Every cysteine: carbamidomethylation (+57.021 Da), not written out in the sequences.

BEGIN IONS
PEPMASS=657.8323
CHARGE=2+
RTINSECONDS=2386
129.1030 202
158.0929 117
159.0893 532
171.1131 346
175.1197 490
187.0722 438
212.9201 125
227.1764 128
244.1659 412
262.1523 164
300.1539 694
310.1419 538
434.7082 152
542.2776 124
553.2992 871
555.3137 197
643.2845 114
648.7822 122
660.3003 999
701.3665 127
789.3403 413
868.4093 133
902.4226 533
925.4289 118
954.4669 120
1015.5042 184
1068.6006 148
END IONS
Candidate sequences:
1. IGEILEPGDESR, probability 99%
Modifications: none
Formula: C55H91N15O22
Theoretical neutral mass: 1313.6463 Da
Precursor error: +2.8 ppm
Matched intensity: 53%
Cleavages seen: 7 of 11
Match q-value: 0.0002
From protein: DUF1232 domain-containing protein (BruAb1_0079, Q57FT7)
Taxon: Brucella abortus
Neutral mass: 1313.650 Da
Fragment assignments:
y1-NH3: 158.09
b2: 171.11
y1: 175.12
int(GE): 187.07
int(IL): 227.18
y2: 262.15
b3: 300.15
y6: 660.30
y7: 789.34
y8: 902.42
y9: 1015.50

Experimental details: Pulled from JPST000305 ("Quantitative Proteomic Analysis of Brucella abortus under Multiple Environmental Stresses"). The material is from Brucella abortus. Recorded for this sample: strain: 104-M; material: cells. Digestion enzyme: trypsin. Instrument = Q Exactive.